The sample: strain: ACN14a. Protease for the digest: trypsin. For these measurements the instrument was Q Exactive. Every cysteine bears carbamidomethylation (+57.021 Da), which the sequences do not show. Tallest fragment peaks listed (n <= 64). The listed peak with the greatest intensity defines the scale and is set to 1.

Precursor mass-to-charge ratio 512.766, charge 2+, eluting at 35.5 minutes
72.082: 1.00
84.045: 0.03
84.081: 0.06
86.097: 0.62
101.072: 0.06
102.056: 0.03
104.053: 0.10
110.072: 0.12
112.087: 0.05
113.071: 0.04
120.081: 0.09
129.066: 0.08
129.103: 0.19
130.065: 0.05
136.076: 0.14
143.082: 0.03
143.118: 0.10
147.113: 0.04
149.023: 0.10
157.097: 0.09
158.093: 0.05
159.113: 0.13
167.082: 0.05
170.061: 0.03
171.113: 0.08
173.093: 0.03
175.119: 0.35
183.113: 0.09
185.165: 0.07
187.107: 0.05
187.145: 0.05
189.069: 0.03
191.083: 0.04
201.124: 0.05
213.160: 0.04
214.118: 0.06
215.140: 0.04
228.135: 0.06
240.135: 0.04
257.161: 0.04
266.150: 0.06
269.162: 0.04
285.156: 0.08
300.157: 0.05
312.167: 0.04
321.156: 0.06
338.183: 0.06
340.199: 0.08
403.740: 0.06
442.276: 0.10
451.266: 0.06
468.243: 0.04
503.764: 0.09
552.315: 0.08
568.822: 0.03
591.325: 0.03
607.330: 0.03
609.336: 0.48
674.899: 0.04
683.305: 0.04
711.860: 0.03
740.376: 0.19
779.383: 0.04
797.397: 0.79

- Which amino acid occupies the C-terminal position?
  R (arginine).

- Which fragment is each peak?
  y1 (175.119), y2 (338.183), y3 (451.266), y4 (552.315), y5 (609.336), y6 (740.376), y7 (797.397), b2 (129.066), b3 (228.135), b4 (285.156), y1-NH3 (158.093), y2-NH3 (321.156), y5-H2O (591.325), y7-H2O (779.383), y9-H2O++ (468.243), a2 (101.072), a4 (257.161), precursor-H2O++ (503.764), GV-CO internal (129.103), GV internal (157.097), TL-CO internal (187.145), GM internal (189.069), GVG internal (214.118), TL internal (215.140), imm V (72.082), imm L/I (86.097), imm M (104.053), imm R-NH3 (112.087), imm Y (136.076)

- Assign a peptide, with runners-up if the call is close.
  1) AGVGMGTLYR	0.99

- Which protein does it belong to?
  TetR family transcriptional regulator (FRAAL6746, Q0RB19), residues 41 to 50.

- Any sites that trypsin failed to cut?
  Missed sites: 0.

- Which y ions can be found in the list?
  y1, y2, y3, y4, y5, y6 and y7.